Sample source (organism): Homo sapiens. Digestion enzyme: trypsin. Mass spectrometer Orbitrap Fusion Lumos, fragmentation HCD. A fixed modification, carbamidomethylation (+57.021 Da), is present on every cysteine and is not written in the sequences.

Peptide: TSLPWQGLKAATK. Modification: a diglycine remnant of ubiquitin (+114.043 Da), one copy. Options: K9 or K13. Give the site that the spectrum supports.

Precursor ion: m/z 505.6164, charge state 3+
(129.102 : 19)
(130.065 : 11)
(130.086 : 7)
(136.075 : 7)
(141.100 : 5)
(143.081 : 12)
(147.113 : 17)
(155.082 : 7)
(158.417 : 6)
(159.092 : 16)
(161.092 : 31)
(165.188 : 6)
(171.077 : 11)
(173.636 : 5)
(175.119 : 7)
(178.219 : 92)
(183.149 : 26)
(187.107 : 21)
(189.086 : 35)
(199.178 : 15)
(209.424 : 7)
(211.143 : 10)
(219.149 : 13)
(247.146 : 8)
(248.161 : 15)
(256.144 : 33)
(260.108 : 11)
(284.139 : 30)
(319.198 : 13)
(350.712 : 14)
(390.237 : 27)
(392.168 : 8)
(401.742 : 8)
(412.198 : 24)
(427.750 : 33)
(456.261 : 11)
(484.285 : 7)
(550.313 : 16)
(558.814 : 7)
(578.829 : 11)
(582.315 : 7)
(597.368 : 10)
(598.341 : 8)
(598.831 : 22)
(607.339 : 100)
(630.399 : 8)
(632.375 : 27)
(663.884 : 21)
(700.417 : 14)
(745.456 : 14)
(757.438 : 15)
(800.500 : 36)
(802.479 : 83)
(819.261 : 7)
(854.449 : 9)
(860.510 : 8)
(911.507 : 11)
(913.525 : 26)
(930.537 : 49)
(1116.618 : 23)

site: K9 | peptide: TSLPWQGLK[GG]AATK. Supporting ion data: y1 at 147.113, y2 at 248.161 and y4 at 390.237. Fit: K9, not K13.

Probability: 99%
Fragment assignments: 147.113 y1 | 248.161 y2 | 319.198 y3 | 390.237 y4 | 632.375 y5 | 745.456 y6 | 802.479 y7 | 401.742 y7 2+ | 930.537 y8 | 1116.618 y9 | 558.814 y9 2+ | 607.339 y10 2+ | 663.884 y11 2+ | 189.086 b2 | 598.831 b10 2+ | 129.102 y1-H2O | 130.086 y1-NH3 | 187.107 y4-NH3 2+ | 598.341 y10-H2O 2+ | 171.077 b2-H2O | 161.092 a2 | 143.081 int(AA) | 183.149 int(LP-CO) | 211.143 int(LP) | 256.144 int(PW-CO) | 284.139 int(PW) | 412.198 int(PWQ) | 484.285 int(GLK[GG]A) | 159.092 imm W